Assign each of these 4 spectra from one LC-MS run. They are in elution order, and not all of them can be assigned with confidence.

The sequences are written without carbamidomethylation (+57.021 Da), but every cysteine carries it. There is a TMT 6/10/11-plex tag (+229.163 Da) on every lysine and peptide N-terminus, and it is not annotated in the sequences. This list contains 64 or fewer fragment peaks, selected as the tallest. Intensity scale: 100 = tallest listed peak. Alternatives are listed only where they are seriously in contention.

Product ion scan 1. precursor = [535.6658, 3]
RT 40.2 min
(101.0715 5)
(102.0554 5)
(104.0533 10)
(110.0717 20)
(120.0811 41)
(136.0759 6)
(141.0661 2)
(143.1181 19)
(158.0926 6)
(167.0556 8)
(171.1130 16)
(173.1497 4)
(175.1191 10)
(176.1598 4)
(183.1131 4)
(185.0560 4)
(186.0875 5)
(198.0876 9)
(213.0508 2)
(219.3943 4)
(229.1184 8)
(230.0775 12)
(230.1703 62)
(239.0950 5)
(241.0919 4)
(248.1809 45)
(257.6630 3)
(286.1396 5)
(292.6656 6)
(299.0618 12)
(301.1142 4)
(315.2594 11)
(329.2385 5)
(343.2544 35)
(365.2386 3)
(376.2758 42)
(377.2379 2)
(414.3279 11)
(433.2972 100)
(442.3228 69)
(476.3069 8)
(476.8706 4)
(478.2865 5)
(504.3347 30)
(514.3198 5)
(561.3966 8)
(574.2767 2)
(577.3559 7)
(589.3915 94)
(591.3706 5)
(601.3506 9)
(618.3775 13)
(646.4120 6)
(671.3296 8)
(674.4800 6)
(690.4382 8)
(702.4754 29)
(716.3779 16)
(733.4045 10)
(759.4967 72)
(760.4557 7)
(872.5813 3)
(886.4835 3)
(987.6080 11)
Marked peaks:
y2 433.2972
b3 589.3915
b5 759.4967
b2 442.3228
tag ion 230.1703
y1 376.2758
immonium F 120.0811
b1 343.2544
y3 504.3347
b4 702.4754
LG-CO internal 143.1181
LG internal 171.1130
y5-NH3 716.3779
y4 618.3775
DN internal 230.0775
a1 315.2594
b7 987.6080
a2 414.3279
y5 733.4045
y4-NH3 601.3506
LD internal 229.1184
a3 561.3966
NA-CO internal 158.0926
a4 674.4800
NA internal 186.0875
GLD internal 286.1396
DNA internal 301.1142
y7-NH3 886.4835
b6 872.5813
Candidate sequences:
1. LVFLGLDNAGK, probability 99%
Modifications: only the fixed ones
Formula: C69[13C]8H127N15[15N]2O19
Order not shown by the fragments: none

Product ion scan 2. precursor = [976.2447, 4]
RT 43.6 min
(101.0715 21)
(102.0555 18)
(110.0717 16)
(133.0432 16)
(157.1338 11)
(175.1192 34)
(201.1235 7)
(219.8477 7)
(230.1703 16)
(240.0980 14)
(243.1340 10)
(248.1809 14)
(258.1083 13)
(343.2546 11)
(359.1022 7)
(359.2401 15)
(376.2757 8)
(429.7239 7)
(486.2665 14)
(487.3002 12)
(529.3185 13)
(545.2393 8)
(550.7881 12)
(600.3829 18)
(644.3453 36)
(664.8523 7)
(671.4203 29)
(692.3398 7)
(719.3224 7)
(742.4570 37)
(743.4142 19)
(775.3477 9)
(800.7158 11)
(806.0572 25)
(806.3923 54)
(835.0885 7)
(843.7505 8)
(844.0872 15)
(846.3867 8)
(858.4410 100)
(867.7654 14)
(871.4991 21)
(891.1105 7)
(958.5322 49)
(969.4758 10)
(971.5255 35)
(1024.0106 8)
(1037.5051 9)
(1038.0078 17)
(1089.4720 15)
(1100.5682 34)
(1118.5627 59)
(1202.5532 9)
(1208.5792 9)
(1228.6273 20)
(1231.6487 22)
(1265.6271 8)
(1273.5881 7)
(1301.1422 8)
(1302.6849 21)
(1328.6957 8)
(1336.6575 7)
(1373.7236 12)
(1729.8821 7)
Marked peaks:
b6 858.4410
y10 1118.5627
b21+++ 13C 806.3923
y9 958.5322
y7 742.4570
b4 644.3453
b7 971.5255
y1 175.1192
b8 1100.5682
y6 671.4203
b21+++ 806.0572
y11 1231.6487
y8 871.4991
immonium Q 101.0715
y12 1302.6849
b9 1228.6273
b5 743.4142
immonium E 102.0555
y5 600.3829
b17++ 13C 1038.0078
immonium H 110.0717
tag ion 230.1703
immonium C(cam) 133.0432
b22+++ 13C 844.0872
y3 359.2401
EQ-H2O internal 240.0980
b3 529.3185
EQ internal 258.1083
y13 1373.7236
y4 487.3002
b1 343.2546
LE internal 243.1340
b17++ 1037.5051
b21++ 1208.5792
b22+++ 843.7505
b24+++ 891.1105
y17 1729.8821
Candidate sequences:
1. LADDVDLEQVANETHGHVGADLAALCSEAALQAIR, probability 99%
Modifications: only the fixed ones
Formula: C162[13C]4H270N47[15N]O58S
Species: Homo sapiens
Order not shown by the fragments: A2-D3, V10-H17, G19-D21, A33-I34

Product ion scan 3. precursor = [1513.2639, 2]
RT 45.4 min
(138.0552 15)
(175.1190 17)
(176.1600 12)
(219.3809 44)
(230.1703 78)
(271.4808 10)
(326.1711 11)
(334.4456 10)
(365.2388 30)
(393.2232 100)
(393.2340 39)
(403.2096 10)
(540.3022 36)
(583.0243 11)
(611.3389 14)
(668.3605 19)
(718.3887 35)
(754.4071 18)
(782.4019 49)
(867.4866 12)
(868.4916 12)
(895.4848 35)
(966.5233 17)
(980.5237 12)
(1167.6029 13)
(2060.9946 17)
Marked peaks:
y3 393.2232
tag ion 230.1703
b5 782.4019
b1 393.2340
b2 540.3022
b6 895.4848
y6 718.3887
a1 365.2388
b4 668.3605
a5 754.4071
b7 966.5233
y1 175.1190
b3 611.3389
b10 1167.6029
y8 980.5237
a6 13C 868.4916
a6 867.4866
PLD internal 326.1711
Candidate sequences:
1. YFAGNLASGGAAGATSLCFVYPLDFAR, probability 90%
Modifications: only the fixed ones
Formula: C136[13C]4H206N33[15N]O39S
Order not shown by the fragments: S8-G10, A11-F19, V20-Y21, P22-D24, F25-A26

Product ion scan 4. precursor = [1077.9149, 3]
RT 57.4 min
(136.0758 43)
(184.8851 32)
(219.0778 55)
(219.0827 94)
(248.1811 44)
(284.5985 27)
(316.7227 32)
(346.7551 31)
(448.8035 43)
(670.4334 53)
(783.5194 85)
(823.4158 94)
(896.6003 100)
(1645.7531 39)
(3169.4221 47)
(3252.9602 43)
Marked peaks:
b6 896.6003
y7 823.4158
b5 783.5194
b4 670.4334
immonium Y 136.0758
y15 1645.7531
Candidate sequences:
1. DLVILLYETALLSSGFSLEDPQTHANR, probability 60%

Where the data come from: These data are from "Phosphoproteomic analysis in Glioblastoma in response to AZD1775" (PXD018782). The sample under study is from Homo sapiens. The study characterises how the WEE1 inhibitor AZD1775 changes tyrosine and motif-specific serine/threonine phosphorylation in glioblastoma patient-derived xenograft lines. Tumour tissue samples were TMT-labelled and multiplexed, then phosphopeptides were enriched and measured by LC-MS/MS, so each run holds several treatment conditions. Urea lysis, DTT/iodoacetamide, trypsin digestion, C18 desalting, TMT6/TMT10 (or TMT5) labelling; phosphotyrosine immunoprecipitation plus Fe-NTA spin column enrichment (supernatant kept); nanoLC on Agilent 1200 with Q Exactive/HF data-dependent acquisition. The enzyme used for digestion was trypsin. Fragmentation used: HCD.